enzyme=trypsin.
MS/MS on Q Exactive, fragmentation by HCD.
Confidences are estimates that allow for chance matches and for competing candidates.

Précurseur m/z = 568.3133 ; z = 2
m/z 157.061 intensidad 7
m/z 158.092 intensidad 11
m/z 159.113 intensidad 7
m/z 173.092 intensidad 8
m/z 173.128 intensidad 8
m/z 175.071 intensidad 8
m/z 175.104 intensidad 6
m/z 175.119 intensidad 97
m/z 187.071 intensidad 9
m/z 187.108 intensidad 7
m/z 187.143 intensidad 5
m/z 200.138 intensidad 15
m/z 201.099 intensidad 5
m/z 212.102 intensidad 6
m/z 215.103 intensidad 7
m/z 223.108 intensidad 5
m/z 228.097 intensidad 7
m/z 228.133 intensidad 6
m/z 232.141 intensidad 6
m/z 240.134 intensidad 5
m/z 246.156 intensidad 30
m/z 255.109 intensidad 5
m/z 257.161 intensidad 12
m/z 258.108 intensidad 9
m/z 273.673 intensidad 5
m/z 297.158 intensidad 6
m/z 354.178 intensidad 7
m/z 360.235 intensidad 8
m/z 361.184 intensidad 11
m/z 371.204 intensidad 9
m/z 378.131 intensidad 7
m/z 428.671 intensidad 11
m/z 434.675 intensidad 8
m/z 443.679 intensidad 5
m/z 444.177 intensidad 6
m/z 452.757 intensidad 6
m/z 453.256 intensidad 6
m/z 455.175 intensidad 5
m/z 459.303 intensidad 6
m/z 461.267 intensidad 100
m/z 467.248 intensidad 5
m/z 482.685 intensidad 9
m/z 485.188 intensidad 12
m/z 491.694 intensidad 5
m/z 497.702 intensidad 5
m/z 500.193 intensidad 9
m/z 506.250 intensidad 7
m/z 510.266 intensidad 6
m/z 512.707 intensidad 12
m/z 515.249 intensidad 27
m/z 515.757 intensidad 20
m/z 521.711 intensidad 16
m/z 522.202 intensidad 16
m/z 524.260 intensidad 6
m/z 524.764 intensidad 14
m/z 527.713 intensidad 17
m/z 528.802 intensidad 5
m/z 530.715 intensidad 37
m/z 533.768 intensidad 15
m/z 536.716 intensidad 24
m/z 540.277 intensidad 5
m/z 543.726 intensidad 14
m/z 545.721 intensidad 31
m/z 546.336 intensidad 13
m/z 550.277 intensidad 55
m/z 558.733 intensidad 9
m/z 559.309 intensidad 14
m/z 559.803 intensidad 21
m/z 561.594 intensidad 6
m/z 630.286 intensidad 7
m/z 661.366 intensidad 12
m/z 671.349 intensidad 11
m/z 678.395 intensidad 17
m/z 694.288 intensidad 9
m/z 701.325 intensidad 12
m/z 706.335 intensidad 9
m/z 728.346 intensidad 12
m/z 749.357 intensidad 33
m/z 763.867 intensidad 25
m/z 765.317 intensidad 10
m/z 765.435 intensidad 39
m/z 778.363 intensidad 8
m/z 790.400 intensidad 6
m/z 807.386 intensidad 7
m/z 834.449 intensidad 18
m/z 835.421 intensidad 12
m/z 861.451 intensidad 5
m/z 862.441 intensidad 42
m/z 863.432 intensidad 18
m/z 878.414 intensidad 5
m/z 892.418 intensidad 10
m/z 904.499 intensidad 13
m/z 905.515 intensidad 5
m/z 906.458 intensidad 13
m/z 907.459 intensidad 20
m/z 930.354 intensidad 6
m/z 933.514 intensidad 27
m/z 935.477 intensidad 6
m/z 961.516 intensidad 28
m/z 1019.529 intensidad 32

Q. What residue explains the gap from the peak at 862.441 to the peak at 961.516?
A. The observed gap, 99.075, agrees with the residue mass of valine (V), 99.068.

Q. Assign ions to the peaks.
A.
y1-17 158.092
y1 175.119
a2 187.108
b2 215.103
y2-17 257.161
b3-17 354.178
b3 371.204
y8-17^2 452.757
y8-17^2 isotope 453.256
y8^2 461.267
y9-17^2 510.266
precursor-18^2 559.309
precursor-17^2 559.803
y6-17 661.366
y6 678.395
b7 749.357
a8 834.449
b8 862.441
y8-17 904.499
a9 933.514
b9 961.516
y9-17 1019.529

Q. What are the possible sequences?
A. VDRSGAYIVR
Match confidence: 0.99
Lower-ranked matches: none found

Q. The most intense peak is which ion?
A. That peak, m/z 461.267, is y8^2: the last 8 residues (RSGAYIVR), charge 2+.